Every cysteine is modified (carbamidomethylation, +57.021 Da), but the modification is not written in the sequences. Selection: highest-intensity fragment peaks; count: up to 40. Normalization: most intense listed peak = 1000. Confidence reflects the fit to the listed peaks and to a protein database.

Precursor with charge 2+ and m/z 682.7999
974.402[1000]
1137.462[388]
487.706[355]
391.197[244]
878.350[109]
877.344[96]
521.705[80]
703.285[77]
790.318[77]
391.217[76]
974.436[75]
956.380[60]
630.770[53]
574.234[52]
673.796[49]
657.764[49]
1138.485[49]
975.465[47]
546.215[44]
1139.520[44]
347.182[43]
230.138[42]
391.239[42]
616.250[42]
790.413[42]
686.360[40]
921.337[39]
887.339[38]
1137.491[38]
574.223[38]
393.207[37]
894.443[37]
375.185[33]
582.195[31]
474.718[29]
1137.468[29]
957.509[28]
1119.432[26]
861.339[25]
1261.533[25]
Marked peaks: y4 616.250; y5 703.285; y6 790.318; y7 877.344; y8 974.402; y8++ 487.706; y9 1137.462; b3 391.197; y8-H2O 956.380; parent-H2O++ 673.796
Best hit: NLYPSSSPY[Phospho]TR (prob. 0.98)
Modifications: phosphorylation on Y9
Chemical formula: C57H86N15O22P
Calculated monoisotopic mass: 1363.5809 Da
Mass error: +3.1 ppm
Intensity explained: 64%
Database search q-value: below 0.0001
Source protein: Protein SGT1 homolog (SUGT1, Q9Y2Z0)
Protein positions: 275-285
Species: Homo sapiens
Precursor neutral mass: 1363.585 Da

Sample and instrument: In terms of species, the sample is from Homo sapiens. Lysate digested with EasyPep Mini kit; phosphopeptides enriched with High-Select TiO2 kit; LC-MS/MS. Experimental condition: strain: HEK293T; material: cell lysate; extract: TiO2 phosphopeptide enrichment. Proteins were subjected to digestion with trypsin.